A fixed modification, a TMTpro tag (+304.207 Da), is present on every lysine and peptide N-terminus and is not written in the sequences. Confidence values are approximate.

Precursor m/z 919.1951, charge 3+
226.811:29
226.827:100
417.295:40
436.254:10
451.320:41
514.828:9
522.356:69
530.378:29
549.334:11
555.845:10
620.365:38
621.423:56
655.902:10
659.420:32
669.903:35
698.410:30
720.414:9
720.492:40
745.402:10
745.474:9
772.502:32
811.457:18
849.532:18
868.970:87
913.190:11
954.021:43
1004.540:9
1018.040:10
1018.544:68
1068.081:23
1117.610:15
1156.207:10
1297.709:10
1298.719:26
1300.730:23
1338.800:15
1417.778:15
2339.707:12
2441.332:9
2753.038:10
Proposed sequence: MLKEEVGPEDVAEVVAK, very high
Theoretical neutral mass: 2754.5659 Da
Precursor mass error: -0.9 ppm
Matched intensity: 61%
Bonds covered: 13 of 16
Source protein: Chaperone protein ClpB (clpB, Q6MIV0)
Taxon: Bdellovibrio bacteriovorus
Residues whose order the peaks leave open: K3-E4, P8-E9, V11-A12
Peak labels: 451.320 = y1+ | 522.356 = y2+ | 621.423 = y3+ | 720.492 = y4+ | 849.532 = y5+ | 1417.778 = y11+ | 436.254 = b1+ | 549.334 = b2+ | 555.845 = b4++ | 620.365 = b5++ | 1338.800 = b6+ | 669.903 = b6++ | 698.410 = b7++ | 811.457 = b9++ | 868.970 = b10++ | 954.021 = b12++ | 1018.544 = b13++ | 1068.081 = b14++ | 1117.610 = b15++ | 913.190 = precursor-H2O+++

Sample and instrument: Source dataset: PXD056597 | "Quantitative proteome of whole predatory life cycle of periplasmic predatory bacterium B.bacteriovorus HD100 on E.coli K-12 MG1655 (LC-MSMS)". The sample comes from Bdellovibrio bacteriovorus HD100. Sample details: strain: HD100 and K-12 MG1655; material: cell pellet; genotype: wild type; medium: Ca/HEPES buffer. Proteins were proteolysed with trypsin. Instrument | Orbitrap Fusion Lumos.